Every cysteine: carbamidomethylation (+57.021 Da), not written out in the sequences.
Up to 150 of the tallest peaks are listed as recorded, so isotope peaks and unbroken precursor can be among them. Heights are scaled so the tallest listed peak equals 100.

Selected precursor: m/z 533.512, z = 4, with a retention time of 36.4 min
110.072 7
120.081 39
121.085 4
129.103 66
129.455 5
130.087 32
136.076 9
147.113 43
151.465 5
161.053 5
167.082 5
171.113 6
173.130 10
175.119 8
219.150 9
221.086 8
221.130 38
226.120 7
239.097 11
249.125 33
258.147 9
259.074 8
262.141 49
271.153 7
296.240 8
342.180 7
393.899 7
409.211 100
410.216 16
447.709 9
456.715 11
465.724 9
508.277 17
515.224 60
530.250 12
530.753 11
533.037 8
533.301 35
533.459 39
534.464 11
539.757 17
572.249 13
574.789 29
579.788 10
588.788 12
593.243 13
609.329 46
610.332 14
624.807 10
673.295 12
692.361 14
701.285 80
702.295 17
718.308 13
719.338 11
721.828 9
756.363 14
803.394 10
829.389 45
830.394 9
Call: NREDGEKTFVAQM[Oxidation]TVFDK (99%)
PTMs: oxidation on M13; Chemical formula: C91H143N25O32S; Backbone bonds with an ion: 13 of 17; Source protein: Polycomb protein SUZ12 (SUZ12, Q15022); Measured neutral mass: 2130.019 Da; Residues whose order the peaks leave open: N1-R2, E3-D4, F9-V10, A11-Q12
Peak identities: 120.081 (Imm-F), 121.085 (Imm-F 13C), 129.103 (y1-H2O), 130.087 (y1-NH3), 147.113 (y1), 171.113 (int(VA)), 221.130 (int(TF-CO)), 249.125 (int(TF)), 258.147 (int(EK)), 262.141 (y2), 271.153 (b2), 409.211 (y3), 410.216 (y3 13C), 456.715 (b8-H2O++), 465.724 (b8++), 508.277 (y4), 515.224 (b4), 530.250 (b9-H2O++), 530.753 (b9-H2O++ 13C), 572.249 (b5), 579.788 (b10-H2O++), 588.788 (b10++), 609.329 (y5), 610.332 (y5 13C), 673.295 (a6), 692.361 (y6-CH4SO), 701.285 (b6), 756.363 (y6), 829.389 (b7), 830.394 (b7 13C)

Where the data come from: This one is from Homo sapiens. Enzyme: trypsin. Fragmentation method: HCD.